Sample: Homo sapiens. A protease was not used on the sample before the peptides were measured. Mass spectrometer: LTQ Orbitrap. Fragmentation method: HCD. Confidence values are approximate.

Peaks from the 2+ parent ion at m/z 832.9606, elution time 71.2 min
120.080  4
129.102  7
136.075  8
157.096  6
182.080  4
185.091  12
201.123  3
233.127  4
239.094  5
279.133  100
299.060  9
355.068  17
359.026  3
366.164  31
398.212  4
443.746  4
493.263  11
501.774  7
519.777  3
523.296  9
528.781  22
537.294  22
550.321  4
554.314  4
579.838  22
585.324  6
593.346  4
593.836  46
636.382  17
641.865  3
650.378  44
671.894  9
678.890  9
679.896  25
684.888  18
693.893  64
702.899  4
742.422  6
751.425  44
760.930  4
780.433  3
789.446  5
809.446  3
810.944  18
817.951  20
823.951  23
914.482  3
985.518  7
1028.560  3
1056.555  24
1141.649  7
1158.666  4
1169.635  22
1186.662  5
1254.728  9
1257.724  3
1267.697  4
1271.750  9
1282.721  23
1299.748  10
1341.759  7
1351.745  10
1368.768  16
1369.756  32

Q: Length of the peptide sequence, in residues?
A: Peptide length = 15 residues.

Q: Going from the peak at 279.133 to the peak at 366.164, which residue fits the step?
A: The gap amounts to 87.031; the matching residue is serine (S) at residue mass 87.032.

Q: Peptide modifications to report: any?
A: None to report.

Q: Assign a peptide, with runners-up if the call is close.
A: SGPRRYTIAALLSPY - 99%

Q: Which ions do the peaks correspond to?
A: 136.075 -> Y immonium; 157.096 -> SP-CO internal; 182.080 -> y1; 185.091 -> SP internal; 201.123 -> LS internal; 279.133 -> y2; 366.164 -> y3; 398.212 -> b4; 493.263 -> b9-NH3^2+; 501.774 -> b9^2+; 528.781 -> b10-NH3^2+; 537.294 -> b10^2+; 554.314 -> b5; 585.324 -> b11-NH3^2+; 593.836 -> b11^2+; 641.865 -> b12-NH3^2+; 650.378 -> b12^2+; 684.888 -> b13-H2O^2+; 693.893 -> b13^2+; 742.422 -> b14^2+; 760.930 -> y13^2+; 780.433 -> y14-H2O^2+; 789.446 -> y14^2+; 823.951 -> prec-H2O^2+; 914.482 -> b8-NH3; 985.518 -> b9-NH3; 1056.555 -> b10-NH3; 1158.666 -> a11; 1169.635 -> b11-NH3; 1186.662 -> b11; 1267.697 -> y11; 1271.750 -> a12; 1282.721 -> b12-NH3; 1299.748 -> b12; 1368.768 -> b13-H2O; 1369.756 -> b13-NH3

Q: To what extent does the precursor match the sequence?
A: m/z (calc) = 832.9596; error = +1.2 ppm.